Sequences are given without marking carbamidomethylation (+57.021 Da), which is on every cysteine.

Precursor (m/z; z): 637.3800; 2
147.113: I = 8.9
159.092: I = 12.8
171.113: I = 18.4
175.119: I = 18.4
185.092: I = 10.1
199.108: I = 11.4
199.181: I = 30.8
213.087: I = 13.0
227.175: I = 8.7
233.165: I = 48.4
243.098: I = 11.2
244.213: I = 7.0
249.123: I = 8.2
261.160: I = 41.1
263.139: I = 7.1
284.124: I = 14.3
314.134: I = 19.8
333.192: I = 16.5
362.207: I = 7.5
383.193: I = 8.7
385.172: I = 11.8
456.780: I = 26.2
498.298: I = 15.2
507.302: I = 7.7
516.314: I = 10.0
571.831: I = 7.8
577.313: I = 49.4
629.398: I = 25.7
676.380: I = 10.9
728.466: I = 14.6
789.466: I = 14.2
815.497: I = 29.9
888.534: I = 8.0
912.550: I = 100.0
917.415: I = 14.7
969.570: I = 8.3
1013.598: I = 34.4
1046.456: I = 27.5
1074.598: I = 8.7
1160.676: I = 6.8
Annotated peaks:
ion	m/z
y1	175.119
int. PS	185.092
a2	233.165
int. FT	249.123
b2	261.160
b3	362.207
y8^2	456.780
y9^2	507.302
y4	516.314
y10-H2O^2	571.831
y5	629.398
y6	728.466
y7	815.497
y8	912.550
y9	1013.598
y10	1160.676
Call: IFTPSVLEVIR
Estimated confidence: 0.99
Modified residues: none; Calculated monoisotopic mass: 1272.7442 Da; Precursor error: +1.0 ppm; Intensity explained: 53%; Protein: Importin beta, putative (EHI_036520, C4M8F5); Position in protein: 804-814; Protein's organism: Entamoeba histolytica; Measured neutral mass: 1272.745 Da; Order not fixed by the main ion series: E8-I10
Likely interfering peptide: TPDAVIVPFWK (2+, m/z 636.85): y1 147.113, b2 199.108, b3 314.134, y2 333.192, b4 385.172, y4 577.313, y5 676.380, y6 789.466, y7 888.534, y9 1074.598

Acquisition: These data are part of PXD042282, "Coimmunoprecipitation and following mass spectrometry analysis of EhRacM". Origin (species): Entamoeba histolytica HM-1:IMSS. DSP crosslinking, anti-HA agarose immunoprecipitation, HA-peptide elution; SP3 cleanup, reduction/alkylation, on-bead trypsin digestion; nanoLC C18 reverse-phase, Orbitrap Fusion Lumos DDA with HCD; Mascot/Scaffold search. The sample: strain: HM-1:IMSS; material: trophozoites; genotype: HA-EhRacM overexpression; treatment: DSP crosslinking; medium: BIS medium; extract: anti-HA co-immunoprecipitation eluate. Enzymatic digestion was performed using trypsin. MS used: Orbitrap Fusion Lumos.